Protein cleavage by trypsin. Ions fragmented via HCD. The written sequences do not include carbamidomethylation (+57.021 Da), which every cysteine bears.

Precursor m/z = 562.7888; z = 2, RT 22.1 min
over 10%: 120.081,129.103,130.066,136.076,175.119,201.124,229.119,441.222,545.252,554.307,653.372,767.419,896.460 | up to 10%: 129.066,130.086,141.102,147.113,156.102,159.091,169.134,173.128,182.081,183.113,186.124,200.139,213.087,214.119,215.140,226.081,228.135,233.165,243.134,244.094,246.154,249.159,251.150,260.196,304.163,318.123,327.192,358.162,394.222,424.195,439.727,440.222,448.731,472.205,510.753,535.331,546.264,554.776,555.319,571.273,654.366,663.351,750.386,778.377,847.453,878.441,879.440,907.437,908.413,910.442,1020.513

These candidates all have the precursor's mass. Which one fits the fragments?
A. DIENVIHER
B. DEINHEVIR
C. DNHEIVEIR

A

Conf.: very high, 99%
Assignments: 201.12 [a2], 896.46 [y7], 554.31 [y4], 767.42 [y6], 441.22 [y3], 175.12 [y1], 229.12 [b2], 653.37 [y5], 879.44 [y7-NH3], 472.21 [b4], 571.27 [b5], 304.16 [y2], 244.09 [internal EN], 186.12 [internal NV-CO], 358.16 [b3], 448.73 [y7++], 439.73 [y7-H2O++], 440.22 [y7-NH3++], 226.08 [internal EN-H2O], 327.19 [y5++], 251.15 [internal IH], 424.20 [y3-NH3], 215.14 [internal IE-CO], 750.39 [y6-NH3], 243.13 [internal IE], 214.12 [internal NV]